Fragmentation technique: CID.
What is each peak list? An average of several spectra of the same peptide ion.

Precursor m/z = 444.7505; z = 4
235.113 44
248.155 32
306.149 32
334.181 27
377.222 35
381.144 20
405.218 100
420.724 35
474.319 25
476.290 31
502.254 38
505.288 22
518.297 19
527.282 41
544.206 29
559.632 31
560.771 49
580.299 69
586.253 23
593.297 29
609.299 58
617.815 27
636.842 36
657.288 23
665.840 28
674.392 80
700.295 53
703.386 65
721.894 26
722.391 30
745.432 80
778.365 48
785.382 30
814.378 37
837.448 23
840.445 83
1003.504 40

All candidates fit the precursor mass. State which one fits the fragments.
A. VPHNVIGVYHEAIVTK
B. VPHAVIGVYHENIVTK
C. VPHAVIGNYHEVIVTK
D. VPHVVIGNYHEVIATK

B, i.e. VPHAVIGVYHENIVTK. The b and y ion matches total 5 for A, 14 for B, 10 for C and 5 for D.

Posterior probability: 99%
Labelled peaks: y2 at 248.155, y6 at 703.386, y7 at 840.445, y7(2+) at 420.724, y8 at 1003.504, y8(2+) at 502.254, y10(2+) at 580.299, y11(2+) at 636.842, y13(2+) at 721.894, y14(3+) at 527.282, y15(3+) at 559.632, b3 at 334.181, b4 at 405.218, b7 at 674.392, a4 at 377.222, int. PH at 235.113, int. PHA at 306.149, int. HEN at 381.144, int. PHAVI at 518.297, int. YHEN at 544.206, y13(2+) 13C at 722.391